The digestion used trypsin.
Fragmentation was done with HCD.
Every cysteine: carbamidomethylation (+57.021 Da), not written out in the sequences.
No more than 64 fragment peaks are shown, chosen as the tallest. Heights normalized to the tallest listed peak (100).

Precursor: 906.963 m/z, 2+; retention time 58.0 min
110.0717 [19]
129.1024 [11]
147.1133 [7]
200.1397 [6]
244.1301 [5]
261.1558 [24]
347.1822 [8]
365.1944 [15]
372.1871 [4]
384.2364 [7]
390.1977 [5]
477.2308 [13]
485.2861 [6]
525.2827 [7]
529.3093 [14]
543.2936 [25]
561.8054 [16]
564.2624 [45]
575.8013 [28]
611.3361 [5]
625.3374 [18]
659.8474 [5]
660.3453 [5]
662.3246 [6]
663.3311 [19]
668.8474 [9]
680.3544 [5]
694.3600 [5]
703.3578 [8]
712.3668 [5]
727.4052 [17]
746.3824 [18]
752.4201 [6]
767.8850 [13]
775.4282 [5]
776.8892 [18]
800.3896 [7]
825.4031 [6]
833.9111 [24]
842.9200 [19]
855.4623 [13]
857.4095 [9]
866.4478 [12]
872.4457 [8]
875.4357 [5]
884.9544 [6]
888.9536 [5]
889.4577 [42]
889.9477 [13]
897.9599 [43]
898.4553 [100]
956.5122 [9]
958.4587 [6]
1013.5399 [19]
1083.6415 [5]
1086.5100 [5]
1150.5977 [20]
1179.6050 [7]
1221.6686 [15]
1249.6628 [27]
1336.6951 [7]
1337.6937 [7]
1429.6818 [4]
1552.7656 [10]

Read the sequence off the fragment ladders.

At charge 2+, a precursor m/z of 906.963 gives a neutral mass of 1811.911 Da.

y ions, from the C-terminus, starting at water plus a proton (19.018):
y1 147.1133: +128.0955 = K
y2 261.1558: +114.0425 = N
y3 390.1977: +129.0419 = E
y4 477.2308: +87.0331 = S
y5 564.2624: +87.0316 = S
y6 663.3311: +99.0687 = V
y7 800.3896: +137.0585 = H
y8 857.4095: +57.0199 = G
y9 958.4587: +101.0492 = T
y10 1086.5100: +128.0513 = Q
y? 1429.6818: +343.1718 = a stretch of undetermined residues
Delta mass, final y ion to intact peptide (MH+): 383.24 = a stretch of undetermined residues

Here is the b series, read from the N-terminus and starting from a proton (1.007):
b? 384.2364: +383.2291 = a stretch of undetermined residues
b? 485.2861: +101.0497 = T
b? 727.4052: +242.1191 = a gap that fits E + L/I, or K + N, or N + Q (order open)
b? 855.4623: +128.0571 = Q
b? 956.5122: +101.0499 = T
b? 1013.5399: +57.0277 = G
b? 1150.5977: +137.0578 = H
b? 1249.6628: +99.0651 = V
b? 1336.6951: +87.0323 = S
b? 1552.7656: +216.0705 = a gap that fits D + T, or E + S (order open)
Step from the final b ion to the whole peptide (MH+ - H2O): 242.14 = a gap that fits E + L/I, or K + N (order open)

Sequence with mass gaps: <383.2291>T<242.1191>QTGHVSSENK.

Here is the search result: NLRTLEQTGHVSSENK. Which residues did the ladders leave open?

The gap of 383.2291 is NLR, calculated 383.228.
The gap of 242.1191 is LE, calculated 242.127.
Whole peptide: calculated 1811.913 Da, measured 1811.911.

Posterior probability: 99%
Marked peaks:
* 147.11 = y1+
* 261.16 = y2+
* 390.20 = y3+
* 477.23 = y4+
* 564.26 = y5+
* 663.33 = y6+
* 800.39 = y7+
* 857.41 = y8+
* 958.46 = y9+
* 1086.51 = y10+
* 1429.68 = y13+
* 384.24 = b3+
* 485.29 = b4+
* 727.41 = b6+
* 855.46 = b7+
* 956.51 = b8+
* 1013.54 = b9+
* 1150.60 = b10+
* 575.80 = b10++
* 1249.66 = b11+
* 625.34 = b11++
* 1336.70 = b12+
* 668.85 = b12++
* 712.37 = b13++
* 1552.77 = b14+
* 776.89 = b14++
* 833.91 = b15++
* 129.10 = y1-H2O+
* 244.13 = y2-NH3+
* 372.19 = y3-H2O+
* 659.85 = b12-H2O++
* 660.35 = b12-NH3++
* 703.36 = b13-H2O++
* 767.89 = b14-H2O++
* 825.40 = b15-NH3++
* 200.14 = a2+
* 1221.67 = a11+
* 897.96 = prec-H2O++
* 898.46 = prec-NH3++
* 110.07 = Imm-H
* 1337.69 = b12+ isotope